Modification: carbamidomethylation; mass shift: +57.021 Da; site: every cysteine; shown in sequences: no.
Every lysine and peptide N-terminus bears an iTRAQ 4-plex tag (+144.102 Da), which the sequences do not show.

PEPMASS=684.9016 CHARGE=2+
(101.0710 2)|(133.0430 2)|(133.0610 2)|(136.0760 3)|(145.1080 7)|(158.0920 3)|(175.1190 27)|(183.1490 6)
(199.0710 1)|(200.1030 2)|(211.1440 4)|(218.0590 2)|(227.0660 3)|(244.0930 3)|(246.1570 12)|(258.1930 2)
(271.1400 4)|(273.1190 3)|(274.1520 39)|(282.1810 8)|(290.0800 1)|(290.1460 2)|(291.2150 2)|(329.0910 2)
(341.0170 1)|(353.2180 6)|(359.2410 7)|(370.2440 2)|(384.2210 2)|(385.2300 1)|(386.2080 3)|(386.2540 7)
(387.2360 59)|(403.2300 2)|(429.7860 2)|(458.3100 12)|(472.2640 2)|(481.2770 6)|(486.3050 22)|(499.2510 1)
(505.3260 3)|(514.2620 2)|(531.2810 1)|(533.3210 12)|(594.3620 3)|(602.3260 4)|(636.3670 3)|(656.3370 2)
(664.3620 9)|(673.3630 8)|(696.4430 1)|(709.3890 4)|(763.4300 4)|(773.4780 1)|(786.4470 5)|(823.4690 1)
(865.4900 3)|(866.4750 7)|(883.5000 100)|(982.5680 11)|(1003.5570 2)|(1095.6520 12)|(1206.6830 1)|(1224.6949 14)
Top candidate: ELVPIAAQLDR
Confidence: 99%
Modified residues: only the fixed ones | Elemental formula: C58[13C]3H105N16[15N]O18 | Precursor error: -0.6 ppm | Matched intensity: 80% | Backbone bonds with an ion: 9 of 10 | Protein match: Short-chain specific acyl-CoA dehydrogenase, mitochondrial (Acads, Q07417) | Residues: 52-62 | Precursor neutral mass: 1367.789 Da | Order taken from the database: A7-Q8
Peak identities: imm(Q) (101.0710); intact tag (145.1080); y1-NH3 (158.0920); y1 (175.1190); int(PI-CO) (183.1490); int(AQ) (200.1030); int(PI) (211.1440); a1 (246.1570); int(AAQ) (271.1400); y2-NH3 (273.1190); b1 (274.1520); int(PIA) (282.1810); y2 (290.1460); int(PIAA) (353.2180); a2 (359.2410); int(IAAQ) (384.2210); y3-NH3 (386.2080); b2 (387.2360); y3 (403.2300); a3 (458.3100); int(PIAAQ) (481.2770); b3 (486.3050); y4-NH3 (514.2620); int(PIAAQL) (594.3620); y5 (602.3260); y6-NH3 (656.3370); y6 (673.3630); b5 (696.4430); y7 (786.4470); y8-H2O (865.4900); y8-NH3 (866.4750); y8 (883.5000); y9 (982.5680); y10 (1095.6520)

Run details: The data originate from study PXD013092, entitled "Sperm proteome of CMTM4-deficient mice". Source species: Mus musculus. Proteins were digested with trypsin. Acquired on Q Exactive.